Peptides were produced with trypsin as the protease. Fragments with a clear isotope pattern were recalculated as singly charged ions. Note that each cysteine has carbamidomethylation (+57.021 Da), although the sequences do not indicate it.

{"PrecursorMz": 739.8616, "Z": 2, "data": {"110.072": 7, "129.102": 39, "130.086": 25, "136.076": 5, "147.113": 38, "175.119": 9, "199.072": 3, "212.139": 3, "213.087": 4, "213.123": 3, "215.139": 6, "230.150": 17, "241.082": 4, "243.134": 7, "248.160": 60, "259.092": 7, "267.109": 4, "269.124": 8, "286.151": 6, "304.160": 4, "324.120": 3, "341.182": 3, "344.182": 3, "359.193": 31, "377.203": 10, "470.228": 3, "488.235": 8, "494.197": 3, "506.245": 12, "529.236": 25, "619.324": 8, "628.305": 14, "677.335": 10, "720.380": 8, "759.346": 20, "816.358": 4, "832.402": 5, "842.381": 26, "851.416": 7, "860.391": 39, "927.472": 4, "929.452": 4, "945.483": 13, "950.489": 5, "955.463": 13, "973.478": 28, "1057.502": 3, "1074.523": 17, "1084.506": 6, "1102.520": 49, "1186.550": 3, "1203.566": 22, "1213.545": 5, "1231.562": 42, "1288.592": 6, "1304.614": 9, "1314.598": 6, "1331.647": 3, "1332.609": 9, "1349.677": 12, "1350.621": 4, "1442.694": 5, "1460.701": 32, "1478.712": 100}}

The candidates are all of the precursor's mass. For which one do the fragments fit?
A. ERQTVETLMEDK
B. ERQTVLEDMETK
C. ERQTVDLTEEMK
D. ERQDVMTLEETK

Which one? D, ERQDVMTLEETK.

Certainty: near certain
Peaks accounted for:
1478.712,prec
248.160,y2
1102.520,b9
1231.562,b10
129.102,y1-H2O
860.391,b7
147.113,y1
359.193,y3-H2O
973.478,b8
842.381,b7-H2O
529.236,b4
130.086,y1-NH3
1203.566,a10
759.346,b6
1074.523,a9
230.150,y2-H2O
628.305,b5
945.483,a8
955.463,b8-H2O
1349.677,y11
506.245,y4
377.203,y3
1304.614,a11
1332.609,b11
619.324,y5
720.380,y6
488.235,y4-H2O
269.124,b2-NH3
243.134,int LE
851.416,y7
259.092,int EE
1084.506,b9-H2O
286.151,b2
215.139,int TL
1314.598,b11-H2O
1213.545,b10-H2O
950.489,y8
832.402,a7
241.082,int EE-H2O
344.182,int TLE